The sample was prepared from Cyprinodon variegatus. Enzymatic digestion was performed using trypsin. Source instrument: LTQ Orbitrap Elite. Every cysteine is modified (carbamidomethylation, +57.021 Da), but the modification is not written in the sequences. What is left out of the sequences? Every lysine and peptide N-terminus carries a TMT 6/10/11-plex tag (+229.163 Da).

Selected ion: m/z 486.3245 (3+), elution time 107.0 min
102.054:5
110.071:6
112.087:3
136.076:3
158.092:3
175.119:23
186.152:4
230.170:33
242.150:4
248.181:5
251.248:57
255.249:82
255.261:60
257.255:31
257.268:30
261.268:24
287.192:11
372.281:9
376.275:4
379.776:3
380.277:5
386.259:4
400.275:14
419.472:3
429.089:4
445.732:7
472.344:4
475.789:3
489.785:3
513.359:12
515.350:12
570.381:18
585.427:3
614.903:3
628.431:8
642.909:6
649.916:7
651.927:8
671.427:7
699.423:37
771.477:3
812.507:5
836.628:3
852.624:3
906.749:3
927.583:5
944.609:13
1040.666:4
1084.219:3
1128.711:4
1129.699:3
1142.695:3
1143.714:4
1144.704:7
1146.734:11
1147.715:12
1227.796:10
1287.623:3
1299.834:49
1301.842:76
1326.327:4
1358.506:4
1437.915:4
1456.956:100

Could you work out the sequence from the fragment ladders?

Converting the precursor at m/z 486.3245 (3+) to neutral mass gives 1455.952 Da.

b-ion ladder, read starting at the N-terminus, from a single proton (1.007):
b1 287.192: +286.185 = G with the terminal +229.16
b2 400.275: +113.083 = L/I
b3 513.359: +113.084 = L/I
b4 570.381: +57.022 = G
b5 699.423: +129.042 = E
b6 812.507: +113.084 = L/I
Subtract the last b ion from the whole peptide (MH+, less water): 626.44 = a stretch of undetermined residues

Putting the steps together: GLLGEL[626.44]. This is not a full sequence. Read L as L or I.

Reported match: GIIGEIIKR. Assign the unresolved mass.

The gap of 626.44 is IK(tmt)R, calculated 626.443.
Total: 1455.954 Da calculated, 1455.952 Da from the precursor.

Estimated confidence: 99%
Matched peaks: 102.054 imm E | 112.087 imm R-NH3 | 158.092 y1-NH3 | 175.119 y1 | 230.170 cleaved tag | 287.192 b1 | 372.281 a2 | 379.776 y4^2 | 400.275 b2 | 513.359 b3 | 515.350 y2-NH3 | 570.381 b4 | 628.431 y3-NH3 | 671.427 a5 | 699.423 b5 | 812.507 b6 | 927.583 y6-NH3 | 944.609 y6 | 1040.666 y7-NH3 | 1456.956 p